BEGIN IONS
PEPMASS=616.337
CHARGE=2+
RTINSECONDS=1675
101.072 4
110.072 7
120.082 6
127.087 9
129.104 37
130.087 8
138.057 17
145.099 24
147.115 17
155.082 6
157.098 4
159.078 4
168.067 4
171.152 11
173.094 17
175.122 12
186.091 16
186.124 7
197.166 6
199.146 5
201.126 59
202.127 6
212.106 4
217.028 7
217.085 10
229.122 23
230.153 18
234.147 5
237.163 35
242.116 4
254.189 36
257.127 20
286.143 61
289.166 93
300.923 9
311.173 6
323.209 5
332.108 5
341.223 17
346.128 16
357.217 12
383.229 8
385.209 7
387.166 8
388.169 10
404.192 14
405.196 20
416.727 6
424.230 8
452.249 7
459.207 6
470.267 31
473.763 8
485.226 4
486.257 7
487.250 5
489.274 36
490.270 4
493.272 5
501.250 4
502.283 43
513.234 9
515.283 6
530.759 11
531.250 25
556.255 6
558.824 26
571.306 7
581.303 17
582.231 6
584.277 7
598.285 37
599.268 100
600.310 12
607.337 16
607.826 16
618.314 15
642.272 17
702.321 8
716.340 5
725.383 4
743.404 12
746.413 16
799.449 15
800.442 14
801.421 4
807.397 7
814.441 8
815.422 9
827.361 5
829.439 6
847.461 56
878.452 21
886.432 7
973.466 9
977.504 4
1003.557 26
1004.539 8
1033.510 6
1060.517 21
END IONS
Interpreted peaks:
y1: 147.115
y5: 489.274
y6: 618.314
y7: 746.413
y8: 847.461
y8++: 424.230
y9++: 473.763
y10: 1003.557
y10++: 502.283
y11++: 558.824
b2: 229.122
b3: 286.143
b4: 385.209
b5: 486.257
b7: 743.404
y1-H2O: 129.104
y1-NH3: 130.087
y2-H2O: 230.153
y6-H2O: 600.310
y8-H2O: 829.439
y10-H2O++: 493.272
b7-H2O: 725.383
a2: 201.126
a4: 357.217
precursor-H2O++: 607.337
precursor-NH3++: 607.826
int PSG: 242.116
a2 iso1: 202.127
Top candidate: DLGVTKEPSGTK (prob. 0.99)
Modified residues: none
Formula: C52H90N14O20
Explained intensity: 37%
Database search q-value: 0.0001
From protein: DNA topoisomerase 4 subunit B (parE, A0A9Q3XSV7)
Species: Leuconostoc gasicomitatum
Observed mass: 1230.659 Da
Residues the ladder does not order: P8-T11

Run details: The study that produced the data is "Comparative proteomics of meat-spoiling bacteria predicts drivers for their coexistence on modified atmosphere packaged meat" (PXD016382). Digestion of the proteins employed trypsin. Instrument: Q Exactive HF-X (fragmentation by HCD).